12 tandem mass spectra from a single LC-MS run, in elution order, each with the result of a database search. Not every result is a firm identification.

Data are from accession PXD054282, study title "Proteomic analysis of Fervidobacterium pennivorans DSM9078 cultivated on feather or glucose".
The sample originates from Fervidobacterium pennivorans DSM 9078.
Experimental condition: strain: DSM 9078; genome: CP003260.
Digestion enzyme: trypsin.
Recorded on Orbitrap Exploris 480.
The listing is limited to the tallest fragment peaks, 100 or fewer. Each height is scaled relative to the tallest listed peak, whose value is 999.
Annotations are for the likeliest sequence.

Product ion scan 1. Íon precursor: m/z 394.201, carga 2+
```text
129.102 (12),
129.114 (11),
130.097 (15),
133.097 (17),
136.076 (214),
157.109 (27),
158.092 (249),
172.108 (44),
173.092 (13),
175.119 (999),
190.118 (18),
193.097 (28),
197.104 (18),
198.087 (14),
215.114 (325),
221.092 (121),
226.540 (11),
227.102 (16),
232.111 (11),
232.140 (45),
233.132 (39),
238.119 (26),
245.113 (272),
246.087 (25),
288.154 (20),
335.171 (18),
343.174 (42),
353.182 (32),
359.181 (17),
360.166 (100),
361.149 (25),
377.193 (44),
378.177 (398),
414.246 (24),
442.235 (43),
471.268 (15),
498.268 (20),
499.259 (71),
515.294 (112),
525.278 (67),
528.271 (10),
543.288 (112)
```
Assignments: nothing assigned
Peptide: no confident match
Neutral mass: 786.387 Da

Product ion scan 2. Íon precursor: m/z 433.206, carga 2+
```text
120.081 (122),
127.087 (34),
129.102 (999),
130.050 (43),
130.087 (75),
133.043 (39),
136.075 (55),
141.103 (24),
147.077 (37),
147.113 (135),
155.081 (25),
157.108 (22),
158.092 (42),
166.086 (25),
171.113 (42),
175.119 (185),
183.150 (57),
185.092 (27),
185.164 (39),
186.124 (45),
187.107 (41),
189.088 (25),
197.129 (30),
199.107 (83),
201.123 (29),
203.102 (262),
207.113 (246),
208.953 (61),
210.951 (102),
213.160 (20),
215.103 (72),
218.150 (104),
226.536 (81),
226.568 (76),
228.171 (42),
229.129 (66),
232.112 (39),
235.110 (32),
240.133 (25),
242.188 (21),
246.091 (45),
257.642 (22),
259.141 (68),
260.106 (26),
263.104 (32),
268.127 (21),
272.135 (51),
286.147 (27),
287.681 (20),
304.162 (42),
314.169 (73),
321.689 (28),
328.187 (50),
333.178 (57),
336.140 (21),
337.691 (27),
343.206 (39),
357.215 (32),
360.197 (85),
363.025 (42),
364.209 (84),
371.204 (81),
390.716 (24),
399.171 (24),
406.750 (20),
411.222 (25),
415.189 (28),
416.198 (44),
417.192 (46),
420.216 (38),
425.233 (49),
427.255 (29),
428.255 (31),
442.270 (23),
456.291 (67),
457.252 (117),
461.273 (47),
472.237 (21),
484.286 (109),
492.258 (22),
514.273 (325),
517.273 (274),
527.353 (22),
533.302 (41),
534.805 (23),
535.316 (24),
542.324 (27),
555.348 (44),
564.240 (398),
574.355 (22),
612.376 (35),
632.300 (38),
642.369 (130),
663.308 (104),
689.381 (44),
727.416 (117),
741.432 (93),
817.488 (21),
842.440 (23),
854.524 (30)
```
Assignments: nothing assigned
Peptide: no confident match
Neutral mass: 864.397 Da

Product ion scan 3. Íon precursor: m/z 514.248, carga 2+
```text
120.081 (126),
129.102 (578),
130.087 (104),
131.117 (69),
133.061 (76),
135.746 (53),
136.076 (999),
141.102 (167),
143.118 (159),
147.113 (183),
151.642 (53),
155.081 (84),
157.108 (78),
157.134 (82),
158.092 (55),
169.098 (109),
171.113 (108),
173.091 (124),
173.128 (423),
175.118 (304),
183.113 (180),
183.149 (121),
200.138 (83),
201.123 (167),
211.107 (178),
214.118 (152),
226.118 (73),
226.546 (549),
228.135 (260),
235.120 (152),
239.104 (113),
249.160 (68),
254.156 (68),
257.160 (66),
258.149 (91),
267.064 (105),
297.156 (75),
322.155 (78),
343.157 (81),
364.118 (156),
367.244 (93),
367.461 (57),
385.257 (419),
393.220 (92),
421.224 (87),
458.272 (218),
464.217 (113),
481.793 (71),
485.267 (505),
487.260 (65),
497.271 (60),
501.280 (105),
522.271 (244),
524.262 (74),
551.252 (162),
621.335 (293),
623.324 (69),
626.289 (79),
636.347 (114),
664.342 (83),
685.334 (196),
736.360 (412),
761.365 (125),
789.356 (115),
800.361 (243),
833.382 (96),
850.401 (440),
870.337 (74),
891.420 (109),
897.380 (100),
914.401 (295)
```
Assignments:
immonium Y	136.08
a2	200.14
b2-17	211.11
b2	228.14
y2	322.16
b3	343.16
y3	421.22
y4-64	458.27
y4	522.27
y5-64	621.34
y5	685.33
y6-64	736.36
y6	800.36
y7-64	850.40
y7-17	897.38
y7	914.40
Peptide: INDYTVRM[Oxidation]
Probability: 99%
Close rivals: none in contention
Explained intensity: 35% | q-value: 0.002 | Neutral mass: 1026.481 Da

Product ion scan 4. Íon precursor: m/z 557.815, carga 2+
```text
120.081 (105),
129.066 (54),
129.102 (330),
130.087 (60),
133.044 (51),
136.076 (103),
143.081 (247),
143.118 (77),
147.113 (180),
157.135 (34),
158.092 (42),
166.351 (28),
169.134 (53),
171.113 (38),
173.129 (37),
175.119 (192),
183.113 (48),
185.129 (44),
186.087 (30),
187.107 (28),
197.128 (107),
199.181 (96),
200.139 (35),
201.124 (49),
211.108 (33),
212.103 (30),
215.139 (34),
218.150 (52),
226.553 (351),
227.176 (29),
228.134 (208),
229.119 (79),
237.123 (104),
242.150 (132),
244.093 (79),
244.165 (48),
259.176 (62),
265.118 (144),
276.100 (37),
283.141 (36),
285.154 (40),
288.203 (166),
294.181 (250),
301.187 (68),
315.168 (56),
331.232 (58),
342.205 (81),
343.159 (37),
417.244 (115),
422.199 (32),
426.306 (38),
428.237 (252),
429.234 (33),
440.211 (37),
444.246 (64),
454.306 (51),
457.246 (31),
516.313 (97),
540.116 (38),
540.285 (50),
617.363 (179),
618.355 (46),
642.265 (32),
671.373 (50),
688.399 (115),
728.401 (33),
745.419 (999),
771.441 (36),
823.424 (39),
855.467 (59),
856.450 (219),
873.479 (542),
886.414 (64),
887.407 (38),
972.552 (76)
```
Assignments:
internal GA	129.07
b2	143.08
internal AV-28	143.12
y1-17	158.09
internal AV	171.11
internal TV-28	173.13
y1	175.12
internal TV-18	183.11
internal QG	186.09
internal VQ-28	200.14
internal TV	201.12
internal VE-18	211.11
internal VQ	228.13
internal VE	229.12
b3	242.15
internal VQG	285.15
y2	288.20
internal VEL	342.21
y3	417.24
y8-18^2+	428.24
y4	516.31
y5	617.36
y6-17	671.37
y6	688.40
y7	745.42
y8-18	855.47
y8-17	856.45
y8	873.48
y9	972.55
Peptide: AAVQGATVELR
Probability: 99%
Close rivals: none in contention
Explained intensity: 56% | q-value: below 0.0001 | Neutral mass: 1113.615 Da

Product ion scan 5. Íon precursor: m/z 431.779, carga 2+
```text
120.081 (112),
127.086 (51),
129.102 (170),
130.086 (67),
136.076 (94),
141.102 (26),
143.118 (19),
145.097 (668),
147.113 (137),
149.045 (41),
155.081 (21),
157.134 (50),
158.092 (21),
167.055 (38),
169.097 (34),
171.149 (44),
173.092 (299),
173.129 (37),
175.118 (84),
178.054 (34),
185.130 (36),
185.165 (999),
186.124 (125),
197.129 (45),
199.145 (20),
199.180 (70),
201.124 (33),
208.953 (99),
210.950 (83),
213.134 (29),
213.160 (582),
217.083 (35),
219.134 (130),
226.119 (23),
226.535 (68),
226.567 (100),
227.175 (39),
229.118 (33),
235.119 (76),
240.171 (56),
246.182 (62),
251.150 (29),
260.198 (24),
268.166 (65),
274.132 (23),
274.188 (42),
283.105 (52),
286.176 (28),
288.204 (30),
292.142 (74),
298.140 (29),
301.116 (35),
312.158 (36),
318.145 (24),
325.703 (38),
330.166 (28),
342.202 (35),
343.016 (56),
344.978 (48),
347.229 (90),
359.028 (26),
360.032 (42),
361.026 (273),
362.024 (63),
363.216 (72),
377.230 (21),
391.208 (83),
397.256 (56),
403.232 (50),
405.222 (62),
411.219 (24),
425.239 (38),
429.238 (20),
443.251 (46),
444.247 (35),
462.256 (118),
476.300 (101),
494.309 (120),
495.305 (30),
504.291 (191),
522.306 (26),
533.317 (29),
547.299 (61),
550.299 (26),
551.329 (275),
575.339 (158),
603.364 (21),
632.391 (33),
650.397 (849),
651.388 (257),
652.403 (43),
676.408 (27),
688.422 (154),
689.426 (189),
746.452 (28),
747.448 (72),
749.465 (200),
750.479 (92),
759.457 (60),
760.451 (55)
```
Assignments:
y1-18	129.10
y1-17	130.09
y1	147.11
a2	185.17
b2	213.16
y2	260.20
internal GPH	292.14
y6^2+	325.70
internal VGPH	391.21
y3	397.26
internal GPHL	405.22
y4-18	476.30
y4	494.31
y5	551.33
b6	603.36
y6	650.40
y7	749.47
Peptide: IVVGPHLK
Probability: 99%
Close rivals: none in contention
Explained intensity: 40% | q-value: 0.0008 | Neutral mass: 861.543 Da

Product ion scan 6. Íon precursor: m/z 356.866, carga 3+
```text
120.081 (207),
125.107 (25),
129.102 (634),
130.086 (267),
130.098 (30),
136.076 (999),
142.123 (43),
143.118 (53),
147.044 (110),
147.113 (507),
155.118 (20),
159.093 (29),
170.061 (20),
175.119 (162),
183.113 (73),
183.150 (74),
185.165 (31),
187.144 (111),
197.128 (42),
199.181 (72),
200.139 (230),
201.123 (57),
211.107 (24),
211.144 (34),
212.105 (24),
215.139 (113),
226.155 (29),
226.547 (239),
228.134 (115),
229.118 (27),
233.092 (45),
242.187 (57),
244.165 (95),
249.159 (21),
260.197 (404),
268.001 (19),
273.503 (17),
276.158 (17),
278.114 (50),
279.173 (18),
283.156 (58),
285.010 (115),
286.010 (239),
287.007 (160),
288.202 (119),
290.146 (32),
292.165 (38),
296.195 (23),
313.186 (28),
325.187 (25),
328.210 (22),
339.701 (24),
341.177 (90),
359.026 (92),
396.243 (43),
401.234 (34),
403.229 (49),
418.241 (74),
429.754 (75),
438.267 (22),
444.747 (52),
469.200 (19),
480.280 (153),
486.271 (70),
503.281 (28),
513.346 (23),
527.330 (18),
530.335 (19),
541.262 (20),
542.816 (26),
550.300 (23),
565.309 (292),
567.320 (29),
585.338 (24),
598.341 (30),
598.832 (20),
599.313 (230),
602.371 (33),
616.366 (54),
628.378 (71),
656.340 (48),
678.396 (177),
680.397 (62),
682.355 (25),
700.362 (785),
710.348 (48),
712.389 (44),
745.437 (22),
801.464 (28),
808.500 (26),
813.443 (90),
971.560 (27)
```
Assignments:
immonium F	120.08
immonium Y	136.08
y1	175.12
b2	278.11
y4^2+	283.16
y2	290.15
y5^2+	339.70
y6^2+	396.24
y3	418.24
y7-17^2+	444.75
b4-18	486.27
y4	565.31
y5	678.40
Peptide: YNLIFKDR
Probability: 90%
Close rivals: none in contention
Explained intensity: 25% | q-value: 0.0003 | Neutral mass: 1067.576 Da

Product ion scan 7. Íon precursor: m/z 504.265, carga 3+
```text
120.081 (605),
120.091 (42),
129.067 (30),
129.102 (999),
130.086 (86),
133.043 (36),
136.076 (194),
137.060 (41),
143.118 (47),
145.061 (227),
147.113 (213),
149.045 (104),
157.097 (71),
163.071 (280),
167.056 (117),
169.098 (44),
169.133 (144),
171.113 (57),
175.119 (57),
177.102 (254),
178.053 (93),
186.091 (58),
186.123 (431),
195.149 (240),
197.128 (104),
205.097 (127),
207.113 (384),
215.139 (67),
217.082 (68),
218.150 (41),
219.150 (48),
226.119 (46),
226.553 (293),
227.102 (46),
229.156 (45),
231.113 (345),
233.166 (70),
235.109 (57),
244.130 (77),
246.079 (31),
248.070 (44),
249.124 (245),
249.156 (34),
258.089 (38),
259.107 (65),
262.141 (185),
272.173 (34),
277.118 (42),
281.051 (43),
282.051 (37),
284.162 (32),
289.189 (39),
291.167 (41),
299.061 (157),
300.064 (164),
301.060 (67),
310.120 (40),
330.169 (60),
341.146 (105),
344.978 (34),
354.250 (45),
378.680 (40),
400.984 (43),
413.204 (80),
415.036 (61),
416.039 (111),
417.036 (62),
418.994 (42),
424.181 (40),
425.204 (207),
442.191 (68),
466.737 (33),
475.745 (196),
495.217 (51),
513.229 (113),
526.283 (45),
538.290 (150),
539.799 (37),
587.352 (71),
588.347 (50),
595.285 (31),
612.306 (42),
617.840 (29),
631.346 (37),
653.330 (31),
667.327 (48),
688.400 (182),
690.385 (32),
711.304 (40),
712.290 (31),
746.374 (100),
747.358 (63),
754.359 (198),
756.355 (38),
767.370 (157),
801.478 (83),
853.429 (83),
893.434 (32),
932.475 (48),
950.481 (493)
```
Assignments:
immonium F	120.08
y1-18	129.10
y1-17	130.09
immonium Y	136.08
y1	147.11
y2-18	244.13
a2	249.12
b2-18	259.11
y2	262.14
b2	277.12
internal PVS	284.16
internal SEI	330.17
internal PVSE	413.20
y3	425.20
y8-18^2+	466.74
y8^2+	475.75
y4	538.29
y9^2+	539.80
y11^2+	617.84
y5	667.33
y6	754.36
y7	853.43
y8-18	932.48
y8	950.48
Peptide: EFVGKPVSEIYDK
Probability: 99%
Close rivals: none in contention
Explained intensity: 39% | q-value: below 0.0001 | Neutral mass: 1509.773 Da

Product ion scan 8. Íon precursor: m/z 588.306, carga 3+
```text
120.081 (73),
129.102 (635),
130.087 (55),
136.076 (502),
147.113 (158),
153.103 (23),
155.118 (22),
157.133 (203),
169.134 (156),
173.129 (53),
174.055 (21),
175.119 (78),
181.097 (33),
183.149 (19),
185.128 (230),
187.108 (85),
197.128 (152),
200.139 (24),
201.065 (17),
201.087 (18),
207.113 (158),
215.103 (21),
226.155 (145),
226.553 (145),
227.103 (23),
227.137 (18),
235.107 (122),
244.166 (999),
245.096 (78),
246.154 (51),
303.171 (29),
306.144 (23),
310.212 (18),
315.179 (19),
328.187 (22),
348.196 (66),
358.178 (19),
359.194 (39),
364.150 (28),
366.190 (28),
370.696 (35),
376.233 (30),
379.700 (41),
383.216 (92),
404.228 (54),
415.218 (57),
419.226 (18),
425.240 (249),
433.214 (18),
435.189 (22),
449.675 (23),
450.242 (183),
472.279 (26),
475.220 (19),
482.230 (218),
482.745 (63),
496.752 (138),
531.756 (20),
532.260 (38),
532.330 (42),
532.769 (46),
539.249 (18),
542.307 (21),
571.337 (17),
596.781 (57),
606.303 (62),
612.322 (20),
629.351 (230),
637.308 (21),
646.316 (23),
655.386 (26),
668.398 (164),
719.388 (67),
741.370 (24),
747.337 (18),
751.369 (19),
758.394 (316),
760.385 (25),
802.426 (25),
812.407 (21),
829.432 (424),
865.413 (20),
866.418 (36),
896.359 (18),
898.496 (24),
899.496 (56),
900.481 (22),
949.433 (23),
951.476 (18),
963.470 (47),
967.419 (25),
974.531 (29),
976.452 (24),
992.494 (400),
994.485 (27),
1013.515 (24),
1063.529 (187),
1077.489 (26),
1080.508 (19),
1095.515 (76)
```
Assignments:
b3-18^2+	120.08
y1-18	129.10
y1-17	130.09
y1	147.11
b2	200.14
y2-18	226.16
y2-17	227.14
y2	244.17
internal PVI	310.21
internal VID	328.19
y3	359.19
a4	376.23
b4	404.23
internal PVID	425.24
b7^2+	433.21
y4	472.28
b8-17^2+	475.22
b5	532.33
b9-18^2+	539.25
y5	571.34
b10^2+	596.78
b11-18^2+	637.31
b11^2+	646.32
y6	668.40
b13-18^2+	751.37
b13^2+	760.39
b7	865.41
y8	898.50
b8-17	949.43
y9	1013.52
b9-18	1077.49
b9	1095.52
Peptide: KAGFKW[Dioxidation]DTEPVIDPK
Probability: 90%
Close rivals: none in contention
Explained intensity: 36% | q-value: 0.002 | Neutral mass: 1761.896 Da

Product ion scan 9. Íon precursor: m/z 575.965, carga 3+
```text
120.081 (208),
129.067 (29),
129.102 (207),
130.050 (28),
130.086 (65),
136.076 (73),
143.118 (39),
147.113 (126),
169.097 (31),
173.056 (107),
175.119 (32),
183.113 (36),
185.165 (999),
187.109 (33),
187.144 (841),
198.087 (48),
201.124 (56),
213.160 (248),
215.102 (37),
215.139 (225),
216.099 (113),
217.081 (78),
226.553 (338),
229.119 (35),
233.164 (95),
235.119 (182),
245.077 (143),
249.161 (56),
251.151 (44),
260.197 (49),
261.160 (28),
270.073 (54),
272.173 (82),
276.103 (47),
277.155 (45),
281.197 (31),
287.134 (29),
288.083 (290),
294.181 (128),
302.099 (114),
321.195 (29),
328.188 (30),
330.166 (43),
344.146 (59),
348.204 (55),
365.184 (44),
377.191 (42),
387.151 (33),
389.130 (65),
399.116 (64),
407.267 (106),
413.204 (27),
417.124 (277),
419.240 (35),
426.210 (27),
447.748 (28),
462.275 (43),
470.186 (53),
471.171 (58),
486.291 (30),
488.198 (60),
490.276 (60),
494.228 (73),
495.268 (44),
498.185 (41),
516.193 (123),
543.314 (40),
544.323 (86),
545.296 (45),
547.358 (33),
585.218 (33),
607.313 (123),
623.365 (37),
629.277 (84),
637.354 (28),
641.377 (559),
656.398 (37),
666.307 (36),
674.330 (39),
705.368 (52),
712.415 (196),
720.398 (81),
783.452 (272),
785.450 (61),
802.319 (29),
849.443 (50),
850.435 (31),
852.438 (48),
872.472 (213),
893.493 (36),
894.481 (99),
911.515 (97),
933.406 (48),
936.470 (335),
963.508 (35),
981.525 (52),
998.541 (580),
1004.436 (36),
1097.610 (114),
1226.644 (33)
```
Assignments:
immonium F	120.08
y1-18	129.10
y1-17	130.09
y1	147.11
a2	185.17
b2	213.16
y2-17	277.16
internal SQA	287.13
internal DGD	288.08
y2	294.18
internal GDE	302.10
y5^2+	321.20
b3	328.19
internal DEV	344.15
internal PHL	348.20
internal AAPH	377.19
internal VDGD	387.15
y3	407.27
internal DGDE	417.12
internal APHL	419.24
y8-17^2+	447.75
internal PHLF	495.27
y4	544.32
b6	629.28
y5	641.38
y6	712.42
y7	783.45
y8-17	894.48
y8	911.52
y9-17	981.53
y9	998.54
y10	1097.61
y11	1226.64
Peptide: IVDGDEVSQAAPHLFK
Probability: 50%
Close rivals: IVDGDEVSQAAPHIFK - 50%
The sequence fits with Ile and with Leu.
Neutral mass: 1724.873 Da

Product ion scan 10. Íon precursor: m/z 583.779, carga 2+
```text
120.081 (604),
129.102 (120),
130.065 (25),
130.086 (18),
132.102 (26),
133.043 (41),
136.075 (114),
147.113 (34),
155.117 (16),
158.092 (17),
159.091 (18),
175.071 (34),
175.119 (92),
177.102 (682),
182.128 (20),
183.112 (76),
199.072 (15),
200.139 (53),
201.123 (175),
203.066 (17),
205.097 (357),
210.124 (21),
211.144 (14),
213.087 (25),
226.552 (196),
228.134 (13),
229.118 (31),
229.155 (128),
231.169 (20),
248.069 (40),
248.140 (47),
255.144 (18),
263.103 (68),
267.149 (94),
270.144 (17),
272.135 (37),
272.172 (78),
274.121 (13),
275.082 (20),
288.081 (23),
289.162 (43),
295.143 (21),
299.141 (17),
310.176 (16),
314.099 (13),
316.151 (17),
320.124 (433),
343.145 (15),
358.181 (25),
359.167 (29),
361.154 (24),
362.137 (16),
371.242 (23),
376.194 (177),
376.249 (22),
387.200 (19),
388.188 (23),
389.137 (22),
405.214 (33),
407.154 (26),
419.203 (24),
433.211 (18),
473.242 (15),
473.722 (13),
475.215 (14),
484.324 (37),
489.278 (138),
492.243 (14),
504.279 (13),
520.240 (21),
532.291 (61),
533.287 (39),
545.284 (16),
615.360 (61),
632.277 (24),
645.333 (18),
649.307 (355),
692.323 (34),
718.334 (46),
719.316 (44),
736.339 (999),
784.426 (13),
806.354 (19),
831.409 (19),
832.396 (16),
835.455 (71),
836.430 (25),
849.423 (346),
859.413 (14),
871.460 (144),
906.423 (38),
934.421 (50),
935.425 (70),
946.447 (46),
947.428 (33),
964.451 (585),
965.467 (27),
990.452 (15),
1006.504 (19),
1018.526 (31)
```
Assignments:
immonium Y	136.08
y1-17	158.09
a2	175.07
y1	175.12
b2	203.07
y2-17	255.14
y2	272.17
b3-18	314.10
y3	371.24
b4	389.14
y4	484.32
y5	615.36
y7	835.46
Peptide: DSEGYMLVPR
Probability: 90%
Close rivals: none in contention
Explained intensity: 7% | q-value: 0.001 | Neutral mass: 1165.543 Da

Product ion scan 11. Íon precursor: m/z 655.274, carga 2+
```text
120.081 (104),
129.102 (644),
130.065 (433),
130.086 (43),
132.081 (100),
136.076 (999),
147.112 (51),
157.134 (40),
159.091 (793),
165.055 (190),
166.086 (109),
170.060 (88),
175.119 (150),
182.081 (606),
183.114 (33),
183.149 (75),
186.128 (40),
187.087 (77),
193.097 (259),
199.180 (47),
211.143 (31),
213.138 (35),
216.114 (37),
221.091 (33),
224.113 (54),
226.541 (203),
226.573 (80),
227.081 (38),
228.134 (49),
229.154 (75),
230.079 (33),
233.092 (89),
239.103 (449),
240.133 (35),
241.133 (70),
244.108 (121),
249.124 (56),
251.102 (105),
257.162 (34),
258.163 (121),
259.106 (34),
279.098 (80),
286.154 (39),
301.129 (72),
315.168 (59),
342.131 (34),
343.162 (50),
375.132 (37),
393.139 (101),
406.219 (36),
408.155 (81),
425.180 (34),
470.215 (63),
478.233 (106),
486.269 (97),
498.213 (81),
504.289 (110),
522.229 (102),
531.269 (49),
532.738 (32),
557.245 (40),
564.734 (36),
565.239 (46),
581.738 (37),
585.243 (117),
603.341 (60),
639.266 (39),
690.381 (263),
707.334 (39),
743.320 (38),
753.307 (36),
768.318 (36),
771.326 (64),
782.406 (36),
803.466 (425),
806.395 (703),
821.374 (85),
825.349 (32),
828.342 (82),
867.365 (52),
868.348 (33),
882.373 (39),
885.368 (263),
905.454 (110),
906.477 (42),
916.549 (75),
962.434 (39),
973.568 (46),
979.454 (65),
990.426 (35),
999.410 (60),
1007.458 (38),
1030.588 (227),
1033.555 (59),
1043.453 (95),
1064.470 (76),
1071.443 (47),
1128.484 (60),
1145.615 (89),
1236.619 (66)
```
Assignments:
immonium Y	136.08
immonium W	159.09
y1	182.08
b2-64	183.11
y2-18	221.09
y2	239.10
internal WGG	301.13
y3	425.18
a4	470.22
b4	498.21
a5	557.25
b10^2+	564.73
b10^2+ isotope	565.24
b5	585.24
b6-18	753.31
b6	771.33
b8-64	821.37
b7	828.34
b8-18	867.37
b8-17	868.35
b8	885.37
a9	1043.45
b10-64	1064.47
b9	1071.44
b10	1128.48
Peptide: VM[Oxidation]NHSWGGWGY
Probability: 90%
Close rivals: VMNH[Oxidation]SWGGWGY - 10%
Localization is not certain.
Explained intensity: 37% | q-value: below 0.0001 | Neutral mass: 1308.533 Da

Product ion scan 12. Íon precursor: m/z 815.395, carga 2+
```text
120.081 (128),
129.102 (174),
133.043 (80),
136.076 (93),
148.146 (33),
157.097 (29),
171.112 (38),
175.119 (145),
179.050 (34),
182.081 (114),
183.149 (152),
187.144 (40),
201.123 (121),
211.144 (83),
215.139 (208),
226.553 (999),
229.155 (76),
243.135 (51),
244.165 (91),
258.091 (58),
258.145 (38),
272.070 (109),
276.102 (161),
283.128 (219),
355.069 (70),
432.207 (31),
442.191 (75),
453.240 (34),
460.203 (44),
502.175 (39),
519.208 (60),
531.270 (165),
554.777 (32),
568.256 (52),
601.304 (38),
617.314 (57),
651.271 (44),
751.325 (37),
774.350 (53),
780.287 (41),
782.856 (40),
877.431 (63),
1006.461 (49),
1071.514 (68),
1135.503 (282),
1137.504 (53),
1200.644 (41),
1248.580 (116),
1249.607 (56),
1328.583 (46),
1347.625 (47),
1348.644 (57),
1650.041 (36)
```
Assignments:
immonium Y	136.08
y1	182.08
b2-17	211.14
y2	283.13
b4-17	453.24
internal PYEE	519.21
b9^2+	568.26
b5	617.31
b7	877.43
b8	1006.46
b9-64	1071.51
b9	1135.50
b10	1248.58
Peptide: KVQNM[Oxidation]PYEEIVTY
Probability: 98%
Close rivals: none in contention
Explained intensity: 25% | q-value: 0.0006 | Neutral mass: 1628.775 Da